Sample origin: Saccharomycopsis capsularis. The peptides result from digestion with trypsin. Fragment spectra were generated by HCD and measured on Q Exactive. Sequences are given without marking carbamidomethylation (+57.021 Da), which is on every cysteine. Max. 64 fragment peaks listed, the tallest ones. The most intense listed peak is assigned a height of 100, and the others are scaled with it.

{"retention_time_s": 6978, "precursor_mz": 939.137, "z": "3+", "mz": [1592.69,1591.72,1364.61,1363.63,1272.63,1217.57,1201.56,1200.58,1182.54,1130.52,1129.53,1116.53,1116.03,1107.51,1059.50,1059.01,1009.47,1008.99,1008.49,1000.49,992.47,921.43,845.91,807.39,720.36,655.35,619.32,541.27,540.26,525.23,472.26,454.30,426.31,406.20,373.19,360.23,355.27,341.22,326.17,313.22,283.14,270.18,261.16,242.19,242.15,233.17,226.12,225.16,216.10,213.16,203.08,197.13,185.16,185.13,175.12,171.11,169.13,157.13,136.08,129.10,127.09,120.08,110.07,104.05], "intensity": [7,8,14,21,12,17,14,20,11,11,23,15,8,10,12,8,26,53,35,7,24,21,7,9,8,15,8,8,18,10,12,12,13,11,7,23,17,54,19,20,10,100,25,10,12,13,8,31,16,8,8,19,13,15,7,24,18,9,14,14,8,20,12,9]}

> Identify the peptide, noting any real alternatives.
LGVIAMNTPVEVDIYAHANSTNVSGSR
Posterior probability: 0.99

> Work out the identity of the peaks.
104.05: immonium M
110.07: immonium H
136.08: immonium Y
171.11: b2
175.12: y1
242.19: a3
270.18: b3
326.17: internal PVE
341.22: internal GVIA
406.20: y4
426.31: a5
454.30: b5
619.32: y6
720.36: y7
807.39: y8
845.91: y16 2+
921.43: y9
992.47: y10
1008.49: y19 2+
1008.99: y19 2+ isotope
1059.01: y20 2+
1059.50: y20 2+ isotope
1107.51: y21-NH3 2+
1116.03: y21 2+
1129.53: y11
1182.54: y12-H2O
1200.58: y12
1363.63: y13
1591.72: y15

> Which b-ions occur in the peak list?
b2, b3 and b5.

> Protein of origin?
Acetyl-CoA hydrolase (DASC09_011680, A0AAV5QG76, Saccharomycopsis crataegensis), residues 360 to 386.

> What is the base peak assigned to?
At m/z 270.18 the ion is b3, which denotes the first 3 residues (LGV), charge 1+.